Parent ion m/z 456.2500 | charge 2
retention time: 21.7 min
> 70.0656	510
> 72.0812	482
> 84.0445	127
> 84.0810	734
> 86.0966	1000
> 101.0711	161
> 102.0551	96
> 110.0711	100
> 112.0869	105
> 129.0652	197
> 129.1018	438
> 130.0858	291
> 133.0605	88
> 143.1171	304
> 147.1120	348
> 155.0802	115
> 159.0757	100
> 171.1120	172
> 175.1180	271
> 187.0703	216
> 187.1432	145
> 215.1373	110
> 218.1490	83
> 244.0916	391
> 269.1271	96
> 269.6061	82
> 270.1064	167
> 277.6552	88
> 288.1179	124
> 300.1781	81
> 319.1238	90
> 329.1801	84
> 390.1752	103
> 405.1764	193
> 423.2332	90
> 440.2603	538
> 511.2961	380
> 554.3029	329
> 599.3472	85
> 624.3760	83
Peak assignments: immonium P 70.0656, immonium E-H2O 84.0445, immonium L/I 86.0966, immonium E 102.0551, immonium R-NH3 112.0869, a2 159.0757, y1 175.1180, b2 187.0703, b3-H2O 270.1064, b3 288.1179, y4-NH3 423.2332, y4 440.2603, y5 511.2961, y6 624.3760
Best hit: GETLAPPAR
Match probability: 99%
PTMs: none
Calculated monoisotopic mass: 910.4872 Da
Mass error: -2.0 ppm
Explained intensity: 41%
Precursor neutral mass: 910.485 Da
Order taken from the database: G1-E2, P6-A8

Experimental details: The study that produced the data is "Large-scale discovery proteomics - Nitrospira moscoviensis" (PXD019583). The biological material was derived from Nitrospira moscoviensis. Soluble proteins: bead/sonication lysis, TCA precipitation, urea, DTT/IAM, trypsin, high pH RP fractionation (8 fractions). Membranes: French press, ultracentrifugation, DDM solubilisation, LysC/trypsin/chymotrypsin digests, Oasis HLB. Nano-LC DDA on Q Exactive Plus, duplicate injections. Digestion of the proteins employed trypsin.